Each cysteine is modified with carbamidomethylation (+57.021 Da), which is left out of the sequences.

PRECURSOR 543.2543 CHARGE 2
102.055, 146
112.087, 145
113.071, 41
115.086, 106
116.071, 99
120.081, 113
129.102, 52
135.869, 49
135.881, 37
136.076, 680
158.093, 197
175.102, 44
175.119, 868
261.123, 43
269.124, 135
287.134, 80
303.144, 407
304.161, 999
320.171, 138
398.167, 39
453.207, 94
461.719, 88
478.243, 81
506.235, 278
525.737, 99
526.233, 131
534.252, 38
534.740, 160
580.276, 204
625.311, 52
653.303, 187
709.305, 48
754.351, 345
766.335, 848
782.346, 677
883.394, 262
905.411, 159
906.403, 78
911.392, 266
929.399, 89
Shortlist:
1. YRGEFEER (prob. 99%)
Chemical formula: C47H68N14O16; Calculated mass: 1084.4938 Da; Precursor error: +0.3 ppm; Share of listed intensity explained: 87%; Bond coverage: 6 of 7; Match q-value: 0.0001; Precursor neutral mass: 1084.494 Da
Matched peaks:
- 102.055: imm E
- 112.087: imm R-NH3
- 120.081: imm F
- 136.076: imm Y
- 158.093: y1-NH3+
- 175.119: y1+
- 287.134: y2-NH3+
- 303.144: b2-NH3+
- 304.161: y2+
- 320.171: b2+
- 453.207: y7-NH3++
- 461.719: y7++
- 478.243: a4+
- 506.235: b4+
- 534.252: prec-H2O++
- 534.740: prec-NH3++
- 580.276: y4+
- 625.311: a5+
- 653.303: b5+
- 754.351: a6+
- 766.335: y6+
- 782.346: b6+
- 883.394: a7+
- 905.411: y7-NH3+
- 911.392: b7+

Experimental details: Cleavage enzyme: trypsin. Mass spectrometer: Q Exactive.